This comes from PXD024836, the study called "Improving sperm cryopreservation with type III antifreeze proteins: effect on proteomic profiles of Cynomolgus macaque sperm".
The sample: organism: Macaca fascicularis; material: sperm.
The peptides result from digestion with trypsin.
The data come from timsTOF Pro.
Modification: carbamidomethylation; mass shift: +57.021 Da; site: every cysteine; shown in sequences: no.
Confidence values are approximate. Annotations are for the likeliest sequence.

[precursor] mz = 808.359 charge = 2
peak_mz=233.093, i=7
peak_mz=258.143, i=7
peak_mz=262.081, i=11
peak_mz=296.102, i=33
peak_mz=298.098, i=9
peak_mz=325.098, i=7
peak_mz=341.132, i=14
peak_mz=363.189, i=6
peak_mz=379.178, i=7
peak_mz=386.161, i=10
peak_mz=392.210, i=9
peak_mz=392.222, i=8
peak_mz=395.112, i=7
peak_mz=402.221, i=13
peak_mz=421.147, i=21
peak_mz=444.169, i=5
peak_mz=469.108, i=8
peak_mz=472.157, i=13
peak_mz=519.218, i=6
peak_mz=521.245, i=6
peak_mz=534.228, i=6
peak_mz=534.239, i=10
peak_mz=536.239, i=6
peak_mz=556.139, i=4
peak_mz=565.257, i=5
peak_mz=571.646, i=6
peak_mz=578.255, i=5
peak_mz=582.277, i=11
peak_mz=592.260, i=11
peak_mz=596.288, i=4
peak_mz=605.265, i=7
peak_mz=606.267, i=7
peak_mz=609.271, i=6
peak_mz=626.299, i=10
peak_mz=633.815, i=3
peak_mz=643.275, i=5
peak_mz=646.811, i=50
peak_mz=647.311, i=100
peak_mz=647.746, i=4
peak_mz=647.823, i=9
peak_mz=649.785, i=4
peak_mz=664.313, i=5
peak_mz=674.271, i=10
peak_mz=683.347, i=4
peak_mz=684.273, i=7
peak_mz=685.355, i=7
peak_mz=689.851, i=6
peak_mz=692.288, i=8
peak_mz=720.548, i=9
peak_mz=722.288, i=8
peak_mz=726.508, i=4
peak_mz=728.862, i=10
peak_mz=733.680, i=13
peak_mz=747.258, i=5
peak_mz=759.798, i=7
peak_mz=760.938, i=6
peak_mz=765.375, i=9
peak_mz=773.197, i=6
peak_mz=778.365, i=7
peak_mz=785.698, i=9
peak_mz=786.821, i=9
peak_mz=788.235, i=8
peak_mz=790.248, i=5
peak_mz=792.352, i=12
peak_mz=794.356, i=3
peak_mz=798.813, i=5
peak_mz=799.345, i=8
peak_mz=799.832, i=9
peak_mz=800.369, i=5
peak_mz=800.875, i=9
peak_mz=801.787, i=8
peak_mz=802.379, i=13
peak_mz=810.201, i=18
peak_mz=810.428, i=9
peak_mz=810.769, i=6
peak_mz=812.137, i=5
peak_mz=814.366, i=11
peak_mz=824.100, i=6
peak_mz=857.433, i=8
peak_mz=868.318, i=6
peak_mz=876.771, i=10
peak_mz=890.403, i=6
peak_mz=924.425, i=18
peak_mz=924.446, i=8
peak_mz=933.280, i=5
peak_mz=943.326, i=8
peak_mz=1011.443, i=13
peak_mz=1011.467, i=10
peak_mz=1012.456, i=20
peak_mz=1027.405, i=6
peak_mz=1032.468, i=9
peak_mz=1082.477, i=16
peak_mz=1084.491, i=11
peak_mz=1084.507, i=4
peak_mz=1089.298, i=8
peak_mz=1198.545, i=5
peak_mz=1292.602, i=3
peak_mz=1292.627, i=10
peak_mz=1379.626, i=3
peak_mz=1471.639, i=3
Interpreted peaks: 296.102 a2, 392.210 y4, 421.147 b3, 521.245 y5, 534.239 b4, 605.265 b5, 646.811 y14^2, 692.288 b6, 799.345 parent-18^2, 799.832 parent-17^2, 924.425 y10, 1011.467 y11, 1082.477 y12, 1292.627 y14
What it could be: {"CYPLASGSSTAEGTSK": "90%"}
Mods: only the fixed ones
Cleavages seen: 7 of 15
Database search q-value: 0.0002
Precursor neutral mass: 1614.703 Da